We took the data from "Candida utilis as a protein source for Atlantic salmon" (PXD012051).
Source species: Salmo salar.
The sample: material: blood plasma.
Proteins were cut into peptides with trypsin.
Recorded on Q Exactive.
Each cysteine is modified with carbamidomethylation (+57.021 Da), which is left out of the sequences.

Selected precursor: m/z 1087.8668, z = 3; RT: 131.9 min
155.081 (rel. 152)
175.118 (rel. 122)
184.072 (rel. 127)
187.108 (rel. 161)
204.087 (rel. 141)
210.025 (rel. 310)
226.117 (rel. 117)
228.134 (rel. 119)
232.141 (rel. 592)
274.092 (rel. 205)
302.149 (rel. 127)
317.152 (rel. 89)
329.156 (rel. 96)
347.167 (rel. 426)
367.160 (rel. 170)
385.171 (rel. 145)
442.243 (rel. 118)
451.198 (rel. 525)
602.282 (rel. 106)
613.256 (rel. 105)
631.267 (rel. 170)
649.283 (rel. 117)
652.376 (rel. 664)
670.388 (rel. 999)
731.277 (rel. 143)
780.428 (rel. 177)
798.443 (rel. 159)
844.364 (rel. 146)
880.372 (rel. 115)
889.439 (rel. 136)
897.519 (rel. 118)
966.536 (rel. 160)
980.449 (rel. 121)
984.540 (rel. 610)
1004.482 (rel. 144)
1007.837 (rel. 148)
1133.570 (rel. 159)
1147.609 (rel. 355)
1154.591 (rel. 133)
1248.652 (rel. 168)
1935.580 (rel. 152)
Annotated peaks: 175.118: y1 +R, 232.141: y2 +G, 347.167: y3 +N[Deamidated], 670.388: y6 +PII, 798.443: y7 +Q, 897.519: y8 +V, 984.540: y9 +S, 1147.609: y10 +Y, 1248.652: y11 +T, 329.156: y3-H2O, 442.243: y4-H2O, 966.536: y9-H2O, 889.439: y16-H2O++, 385.171: b4-H2O, 731.277: b8-H2O, 844.364: b9-H2O, 187.108: a2, 155.081: int. PG, 226.117: int. QP, 228.134: int. VQ, 649.283: int. PGTEYT
First choice: DVTSDSGSIFVSGLTPGTEYTYSVQPIIN[Deamidated]GR
Reliability: good
Calculated mass: 3260.5725 Da
Error: +1.9 ppm
Intensity explained: 57%
Measured neutral mass: 3260.579 Da
Order taken from the database: D1-Y20, P26-I28